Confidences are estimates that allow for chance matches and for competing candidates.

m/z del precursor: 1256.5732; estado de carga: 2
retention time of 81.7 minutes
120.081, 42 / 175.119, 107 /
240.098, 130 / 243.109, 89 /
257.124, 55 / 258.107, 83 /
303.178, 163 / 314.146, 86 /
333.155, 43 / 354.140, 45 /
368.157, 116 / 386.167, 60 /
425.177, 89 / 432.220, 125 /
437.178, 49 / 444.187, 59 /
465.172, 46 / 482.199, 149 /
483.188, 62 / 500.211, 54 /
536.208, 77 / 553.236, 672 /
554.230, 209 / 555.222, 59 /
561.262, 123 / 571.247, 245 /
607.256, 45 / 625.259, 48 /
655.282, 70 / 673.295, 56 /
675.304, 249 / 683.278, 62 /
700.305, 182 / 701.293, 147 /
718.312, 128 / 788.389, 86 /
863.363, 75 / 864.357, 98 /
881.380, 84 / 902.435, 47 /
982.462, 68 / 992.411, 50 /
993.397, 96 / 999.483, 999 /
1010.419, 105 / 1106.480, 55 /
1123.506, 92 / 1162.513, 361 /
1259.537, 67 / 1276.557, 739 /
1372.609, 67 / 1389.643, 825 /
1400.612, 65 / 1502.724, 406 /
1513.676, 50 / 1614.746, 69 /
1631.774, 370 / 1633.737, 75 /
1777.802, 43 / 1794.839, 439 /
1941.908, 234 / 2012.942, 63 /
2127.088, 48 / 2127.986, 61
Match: EQQNAFYEILNM[Dioxidation]PNLNEEQR
Conf.: highly likely
Next best: none
Mods: dioxidation on M12
Precursor error: -0.7 ppm
Intensity explained: 88%
Protein match: Immunoglobulin G-binding protein A (spa, P38507)
Residues: 161-180
Species: Staphylococcus aureus
Neutral mass: 2511.132 Da
Fragment assignments: 120.08: immonium F | 175.12: y1 | 240.10: b2-H2O | 243.11: int QN | 257.12: int QQ | 258.11: b2 | 303.18: y2 | 314.15: int QNA | 333.16: int NAF | 368.16: b3-H2O | 386.17: b3 | 432.22: y3 | 482.20: b4-H2O | 483.19: b4-NH3 | 500.21: b4 | 553.24: b5-H2O | 561.26: y4 | 571.25: b5 | 675.30: y5 | 700.31: b6-H2O | 701.29: b6-NH3 | 718.31: b6 | 788.39: y6 | 863.36: b7-H2O | 864.36: b7-NH3 | 881.38: b7 | 902.44: y7 | 982.46: y8-NH3 | 992.41: b8-H2O | 993.40: b8-NH3 | 999.48: y8 | 1010.42: b8 | 1106.48: b9-NH3 | 1123.51: b9 | 1162.51: y9 | 1259.54: y10-NH3 | 1276.56: y10 | 1372.61: y11-NH3 | 1389.64: y11 | 1502.72: y12 | 1614.75: y13-NH3 | 1631.77: y13 | 1777.80: y14-NH3 | 1794.84: y14 | 1941.91: y15 | 2012.94: y16

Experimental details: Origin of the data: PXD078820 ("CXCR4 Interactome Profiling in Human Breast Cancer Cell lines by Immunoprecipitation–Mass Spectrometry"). Source organism: Homo sapiens. Proteolysis was carried out with trypsin. Instrument = Q Exactive HF; fragmentation = HCD.